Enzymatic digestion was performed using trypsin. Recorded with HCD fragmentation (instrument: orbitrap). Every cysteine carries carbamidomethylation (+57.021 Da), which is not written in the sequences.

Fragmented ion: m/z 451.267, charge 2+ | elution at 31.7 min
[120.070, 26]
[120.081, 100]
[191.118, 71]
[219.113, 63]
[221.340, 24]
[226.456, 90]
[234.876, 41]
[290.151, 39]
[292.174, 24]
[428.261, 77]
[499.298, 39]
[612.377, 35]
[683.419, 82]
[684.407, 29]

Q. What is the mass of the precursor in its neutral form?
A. 900.519 Da, calculated as (m/z − 1.00728) × 2.

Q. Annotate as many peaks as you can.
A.
428.261 → y4
499.298 → y5 +A
612.377 → y6 +L
683.419 → y7 +A
219.113 → b2 +AF
290.151 → b3 +A
191.118 → a2
120.081 → imm F

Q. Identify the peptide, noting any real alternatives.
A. AFALAPVGR
P(correct): 0.99
Other candidates: none found

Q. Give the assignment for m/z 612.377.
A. It is y6 at m/z 612.377: the last 6 residues (LAPVGR), charge 1+.

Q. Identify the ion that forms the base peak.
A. The signal at m/z 120.081 is annotated imm F: the immonium ion of phenylalanine.

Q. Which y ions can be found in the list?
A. y4, y5, y6 and y7.

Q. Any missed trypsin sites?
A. There are none.